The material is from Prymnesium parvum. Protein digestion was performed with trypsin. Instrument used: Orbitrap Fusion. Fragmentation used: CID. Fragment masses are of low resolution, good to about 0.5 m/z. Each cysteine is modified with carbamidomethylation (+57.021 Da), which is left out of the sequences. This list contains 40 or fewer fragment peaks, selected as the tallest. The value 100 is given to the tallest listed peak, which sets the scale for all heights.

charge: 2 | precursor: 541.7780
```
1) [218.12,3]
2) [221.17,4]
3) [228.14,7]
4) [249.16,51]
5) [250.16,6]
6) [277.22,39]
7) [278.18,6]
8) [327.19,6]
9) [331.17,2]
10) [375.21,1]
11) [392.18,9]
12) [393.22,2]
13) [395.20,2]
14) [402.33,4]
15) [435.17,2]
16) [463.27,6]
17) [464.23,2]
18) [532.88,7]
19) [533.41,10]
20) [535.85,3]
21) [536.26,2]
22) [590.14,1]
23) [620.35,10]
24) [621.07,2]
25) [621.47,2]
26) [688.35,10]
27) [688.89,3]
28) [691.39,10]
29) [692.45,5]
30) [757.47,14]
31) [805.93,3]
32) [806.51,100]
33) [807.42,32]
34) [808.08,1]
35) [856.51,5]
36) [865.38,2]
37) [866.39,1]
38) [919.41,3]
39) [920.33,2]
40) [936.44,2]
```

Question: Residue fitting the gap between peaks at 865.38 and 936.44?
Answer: Gap 71.06: alanine (A), residue mass 71.04.

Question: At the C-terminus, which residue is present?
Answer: K, lysine.

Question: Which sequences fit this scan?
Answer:
1) YLDASMALAK | 0.99

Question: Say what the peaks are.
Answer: y2 (218.12); a2 (249.16); b2 (277.22); b3 (392.18); b3 M+1 (393.22); y4 (402.33); b4 (463.27); b4 M+1 (464.23); precursor-18^2+ (532.88); y6 (620.35); y7 (691.39); y7 M+1 (692.45); y8 (806.51); y8 M+1 (807.42); b8 (865.38); b8 M+1 (866.39); b9 (936.44)